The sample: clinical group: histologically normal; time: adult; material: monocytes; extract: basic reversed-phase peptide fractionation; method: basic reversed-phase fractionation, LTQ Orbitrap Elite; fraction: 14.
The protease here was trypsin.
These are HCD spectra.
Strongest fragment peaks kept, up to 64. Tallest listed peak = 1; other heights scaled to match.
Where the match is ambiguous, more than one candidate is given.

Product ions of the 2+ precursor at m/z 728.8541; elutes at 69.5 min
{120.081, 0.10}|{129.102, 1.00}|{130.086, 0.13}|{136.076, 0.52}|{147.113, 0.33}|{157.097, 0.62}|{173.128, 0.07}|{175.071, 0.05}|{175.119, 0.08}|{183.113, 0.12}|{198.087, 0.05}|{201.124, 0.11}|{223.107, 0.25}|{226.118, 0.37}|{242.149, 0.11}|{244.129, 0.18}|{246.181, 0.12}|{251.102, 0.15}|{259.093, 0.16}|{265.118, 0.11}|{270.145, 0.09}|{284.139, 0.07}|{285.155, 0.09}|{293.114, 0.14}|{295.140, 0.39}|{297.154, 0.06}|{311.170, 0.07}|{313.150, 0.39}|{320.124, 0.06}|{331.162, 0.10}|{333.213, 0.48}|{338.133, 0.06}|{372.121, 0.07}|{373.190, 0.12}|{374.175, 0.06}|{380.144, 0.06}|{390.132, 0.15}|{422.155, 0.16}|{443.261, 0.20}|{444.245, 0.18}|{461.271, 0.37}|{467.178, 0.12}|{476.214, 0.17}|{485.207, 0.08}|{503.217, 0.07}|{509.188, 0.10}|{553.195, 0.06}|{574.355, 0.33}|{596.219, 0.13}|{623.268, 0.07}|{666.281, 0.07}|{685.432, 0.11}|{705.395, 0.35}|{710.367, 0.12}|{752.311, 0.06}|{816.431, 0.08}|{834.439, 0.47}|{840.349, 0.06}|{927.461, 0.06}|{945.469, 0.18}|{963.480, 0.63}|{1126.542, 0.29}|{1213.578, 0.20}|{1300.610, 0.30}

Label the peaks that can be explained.
147.113 -> y1, 246.181 -> y2, 333.213 -> y3, 461.271 -> y4, 574.355 -> y5, 705.395 -> y6, 834.439 -> y7, 963.480 -> y8, 1126.542 -> y9, 1213.578 -> y10, 1300.610 -> y11, 157.097 -> b1, 244.129 -> b2, 331.162 -> b3, 623.268 -> b5, 752.311 -> b6, 130.086 -> y1-17, 443.261 -> y4-18, 444.245 -> y4-17, 816.431 -> y7-18, 945.469 -> y8-18, 226.118 -> b2-18, 313.150 -> b3-18, 476.214 -> b4-18, 129.102 -> a1, 175.071 -> int(SS), 223.107 -> int(SY-28), 242.149 -> int(LQ), 251.102 -> int(SY), 259.093 -> int(EE), 265.118 -> int(YE-28), 293.114 -> int(YE), 320.124 -> int(SSY-18), 338.133 -> int(SSY), 372.121 -> int(EEM-18), 373.190 -> int(MLQ), 374.175 -> int(EML), 380.144 -> int(SYE), 390.132 -> int(EEM), 422.155 -> int(YEE), 467.178 -> int(SSYE), 503.217 -> int(EEML), 509.188 -> int(SYEE), 553.195 -> int(YEEM), 136.076 -> Y immonium

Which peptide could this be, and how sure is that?
(carb)-LSSYEEMLQSVK (confidence 99%)

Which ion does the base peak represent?
m/z 129.102 is a1: the first residue (L), charge 1+, minus CO.